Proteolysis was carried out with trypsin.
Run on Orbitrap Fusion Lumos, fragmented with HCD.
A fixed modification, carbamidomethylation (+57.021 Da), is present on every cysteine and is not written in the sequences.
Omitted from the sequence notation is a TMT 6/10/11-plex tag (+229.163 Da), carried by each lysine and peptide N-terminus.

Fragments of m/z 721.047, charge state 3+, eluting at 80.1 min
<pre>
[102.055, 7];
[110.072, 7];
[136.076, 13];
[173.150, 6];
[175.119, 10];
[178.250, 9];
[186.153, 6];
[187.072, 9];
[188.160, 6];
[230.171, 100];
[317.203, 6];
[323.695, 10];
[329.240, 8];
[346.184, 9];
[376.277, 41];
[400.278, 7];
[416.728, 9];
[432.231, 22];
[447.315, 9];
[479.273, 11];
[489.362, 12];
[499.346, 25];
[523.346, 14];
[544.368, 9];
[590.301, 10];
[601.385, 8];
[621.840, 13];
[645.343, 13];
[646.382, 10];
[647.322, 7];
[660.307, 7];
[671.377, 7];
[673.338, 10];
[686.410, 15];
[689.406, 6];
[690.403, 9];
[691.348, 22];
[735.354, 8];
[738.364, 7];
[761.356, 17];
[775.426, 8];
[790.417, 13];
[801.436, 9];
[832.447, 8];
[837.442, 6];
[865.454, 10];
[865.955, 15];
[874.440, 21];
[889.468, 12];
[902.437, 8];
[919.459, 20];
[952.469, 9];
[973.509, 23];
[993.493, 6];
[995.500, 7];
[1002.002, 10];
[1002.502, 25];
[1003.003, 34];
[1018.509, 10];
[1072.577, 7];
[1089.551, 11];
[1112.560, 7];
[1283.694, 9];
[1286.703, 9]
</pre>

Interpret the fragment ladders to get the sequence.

A precursor at m/z 721.047 with charge 3+ means a neutral mass of 2160.119 Da.

In the y series, reading runs from the C-terminus and begins at water plus a proton (19.018):
y1 376.277: +357.259 = K(+229.16)
y2 523.346: +147.069 = F
y3 686.410: +163.064 = Y
y4 801.436: +115.026 = D
Intact peptide (MH+) less the final y ion: 1359.69 = a gap of unknown composition

b series, read from the N-terminus, starting from a proton (1.007):
b1 317.203: +316.196 = S with the terminal +229.16
b2 432.231: +115.028 = D
b4 590.301: +158.070 = a gap consistent with A + S, or G + T
b5 691.348: +101.047 = T
b6 790.417: +99.069 = V
b7 919.459: +129.042 = E

Joining the ladders at b 919.459 and y 801.436: 441.24 = a gap of unknown composition

Result: SD(158.070 Da)TVE(441.24 Da)DYFK, incomplete where a mass is shown.

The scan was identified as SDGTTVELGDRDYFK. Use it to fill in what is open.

158.070 = GT (calculated 158.069)
441.24 = LGDR (calculated 441.234)
Calculated mass 2160.110 Da; observed 2160.119 Da.

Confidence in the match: 99%
Matched peaks:
- 376.277: y1
- 523.346: y2
- 686.410: y3
- 801.436: y4
- 479.273: y5^2
- 621.840: y8^2
- 865.454: y13^2
- 317.203: b1
- 432.231: b2
- 590.301: b4
- 691.348: b5
- 790.417: b6
- 919.459: b7
- 738.364: b12^2
- 1112.560: y7-NH3
- 673.338: b5-H2O
- 102.055: immonium E
- 136.076: immonium Y
- 230.171: whole tag
- 865.955: y13^2 iso1